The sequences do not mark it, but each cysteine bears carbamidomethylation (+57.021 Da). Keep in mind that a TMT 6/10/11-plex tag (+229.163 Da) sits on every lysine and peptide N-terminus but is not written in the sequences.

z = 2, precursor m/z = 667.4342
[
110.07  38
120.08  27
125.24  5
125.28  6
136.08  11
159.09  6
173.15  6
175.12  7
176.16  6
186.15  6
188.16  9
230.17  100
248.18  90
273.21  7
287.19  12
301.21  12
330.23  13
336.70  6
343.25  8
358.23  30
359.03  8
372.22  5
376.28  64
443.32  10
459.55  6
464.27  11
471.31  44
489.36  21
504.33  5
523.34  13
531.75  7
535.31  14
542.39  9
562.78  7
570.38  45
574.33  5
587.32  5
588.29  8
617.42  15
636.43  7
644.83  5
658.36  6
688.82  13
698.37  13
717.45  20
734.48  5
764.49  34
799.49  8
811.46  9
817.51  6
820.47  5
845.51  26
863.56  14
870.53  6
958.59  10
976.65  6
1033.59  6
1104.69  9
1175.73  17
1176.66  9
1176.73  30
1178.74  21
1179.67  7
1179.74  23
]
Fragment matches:
* 120.08 = immonium F
* 230.17 = intact tag
* 287.19 = b1
* 330.23 = a2
* 358.23 = b2
* 376.28 = y1
* 443.32 = a3
* 471.31 = b3
* 489.36 = y2
* 542.39 = a4
* 570.38 = b4
* 617.42 = y3
* 717.45 = b5
* 764.49 = y4
* 817.51 = a6
* 845.51 = b6
* 863.56 = y5
* 958.59 = b7
* 976.65 = y6
Sequence: GALVFQLK - confident, 99%
PTMs: only the fixed ones
Elemental formula: C58[13C]8H110N12[15N]2O14
Precursor mass error: +0.3 ppm
Bond coverage: 7 of 7
Measured neutral mass: 1332.854 Da

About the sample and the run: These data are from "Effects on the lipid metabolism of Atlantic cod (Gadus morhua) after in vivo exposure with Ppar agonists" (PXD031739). Sample: Gadus morhua. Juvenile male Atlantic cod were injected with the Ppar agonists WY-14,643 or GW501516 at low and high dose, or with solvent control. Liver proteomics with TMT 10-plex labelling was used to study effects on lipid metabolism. Recorded for this sample: material: liver. The proteins underwent trypsin digestion. Tandem mass spectra were obtained on Q Exactive by means of HCD fragmentation.